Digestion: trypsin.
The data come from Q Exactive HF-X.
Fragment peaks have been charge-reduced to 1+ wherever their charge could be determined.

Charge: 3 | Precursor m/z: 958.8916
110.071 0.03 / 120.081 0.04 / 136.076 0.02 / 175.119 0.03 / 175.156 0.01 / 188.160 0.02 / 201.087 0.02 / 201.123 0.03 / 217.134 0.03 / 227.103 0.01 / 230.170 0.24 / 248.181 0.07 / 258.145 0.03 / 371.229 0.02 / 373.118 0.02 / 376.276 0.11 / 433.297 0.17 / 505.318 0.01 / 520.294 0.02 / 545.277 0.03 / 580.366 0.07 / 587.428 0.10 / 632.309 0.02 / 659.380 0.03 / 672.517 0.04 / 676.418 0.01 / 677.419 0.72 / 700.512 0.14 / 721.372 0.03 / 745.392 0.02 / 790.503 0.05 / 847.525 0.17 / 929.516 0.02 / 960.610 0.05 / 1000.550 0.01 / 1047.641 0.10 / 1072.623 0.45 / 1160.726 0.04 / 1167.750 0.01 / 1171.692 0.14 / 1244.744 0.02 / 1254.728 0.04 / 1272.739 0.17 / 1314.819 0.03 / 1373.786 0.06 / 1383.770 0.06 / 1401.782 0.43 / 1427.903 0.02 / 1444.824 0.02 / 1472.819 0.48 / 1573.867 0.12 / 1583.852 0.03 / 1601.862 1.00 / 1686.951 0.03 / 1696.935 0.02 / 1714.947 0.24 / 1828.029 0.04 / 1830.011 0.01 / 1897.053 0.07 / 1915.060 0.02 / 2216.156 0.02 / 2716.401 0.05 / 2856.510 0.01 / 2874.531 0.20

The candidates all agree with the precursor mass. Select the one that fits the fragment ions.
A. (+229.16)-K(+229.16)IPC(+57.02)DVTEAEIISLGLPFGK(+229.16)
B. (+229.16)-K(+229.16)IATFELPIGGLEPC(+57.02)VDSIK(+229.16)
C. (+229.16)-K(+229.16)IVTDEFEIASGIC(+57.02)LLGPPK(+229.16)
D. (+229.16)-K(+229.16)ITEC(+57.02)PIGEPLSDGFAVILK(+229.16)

A, namely (+229.16)-K(+229.16)IPC(+57.02)DVTEAEIISLGLPFGK(+229.16). Series b and y, matched ions: 20 for A, 3 for B, 3 for C and 3 for D.

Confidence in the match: 99%
Annotation: imm. F = 120.081, int EA = 201.087, int VT = 201.123, whole tag = 230.170, int SLG = 258.145, int ISLG = 371.229, int PC(+57.02)D = 373.118, y1 = 376.276, y2 = 433.297, y3 = 580.366, b1 = 587.428, a2 = 672.517, y4 = 677.419, b2 = 700.512, y5 = 790.503, y6 = 847.525, y7 = 960.610, y8 = 1047.641, b5 = 1072.623, y9 = 1160.726, b6 = 1171.692, a7 = 1244.744, b7-H2O = 1254.728, b7 = 1272.739, a8 = 1373.786, b8-H2O = 1383.770, b8 = 1401.782, a9 = 1444.824, b9 = 1472.819, a10 = 1573.867, b10-H2O = 1583.852, b10 = 1601.862, y14-NH3 = 1686.951, b11-H2O = 1696.935, b11 = 1714.947, b12 = 1828.029, b13-H2O = 1897.053, b13 = 1915.060